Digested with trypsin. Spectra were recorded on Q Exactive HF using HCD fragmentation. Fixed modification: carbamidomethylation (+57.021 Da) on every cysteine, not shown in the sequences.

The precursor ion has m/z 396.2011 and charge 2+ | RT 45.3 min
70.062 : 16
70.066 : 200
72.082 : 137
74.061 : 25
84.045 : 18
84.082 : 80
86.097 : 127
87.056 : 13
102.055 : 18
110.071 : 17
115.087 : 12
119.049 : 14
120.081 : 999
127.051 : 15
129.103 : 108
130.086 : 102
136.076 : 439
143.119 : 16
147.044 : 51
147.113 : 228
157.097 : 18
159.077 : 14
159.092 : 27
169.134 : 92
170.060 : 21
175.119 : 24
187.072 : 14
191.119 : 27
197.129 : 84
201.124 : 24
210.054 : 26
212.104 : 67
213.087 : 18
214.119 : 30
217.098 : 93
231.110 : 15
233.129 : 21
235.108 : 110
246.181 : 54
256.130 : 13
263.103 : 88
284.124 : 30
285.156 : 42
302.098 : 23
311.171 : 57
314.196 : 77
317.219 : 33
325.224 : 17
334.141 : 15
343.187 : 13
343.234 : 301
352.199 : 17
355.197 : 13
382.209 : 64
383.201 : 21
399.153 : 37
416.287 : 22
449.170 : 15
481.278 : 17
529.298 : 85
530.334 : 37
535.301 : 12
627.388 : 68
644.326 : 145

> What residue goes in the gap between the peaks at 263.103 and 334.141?
Peak-to-peak difference 71.038; matches alanine (A), residue mass 71.037.

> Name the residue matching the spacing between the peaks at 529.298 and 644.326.
A difference of 115.028 is observed; it matches aspartate (D), residue mass 115.027.

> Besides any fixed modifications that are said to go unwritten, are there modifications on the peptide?
No, there is none to report.

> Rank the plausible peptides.
1. FDADPVK (high)

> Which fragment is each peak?
70.066 -> immonium P, 72.082 -> immonium V, 84.082 -> immonium K-NH3, 120.081 -> immonium F, 129.103 -> y1-H2O, 130.086 -> y1-NH3, 147.113 -> y1, 159.077 -> int. DA-CO, 169.134 -> int. PV-CO, 187.072 -> int. DA, 197.129 -> int. PV, 213.087 -> int. DP, 235.108 -> a2, 246.181 -> y2, 263.103 -> b2, 284.124 -> int. ADP, 302.098 -> int. DAD, 325.224 -> y3-H2O, 334.141 -> b3, 343.234 -> y3, 399.153 -> int. DADP, 449.170 -> b4, 529.298 -> y5, 644.326 -> y6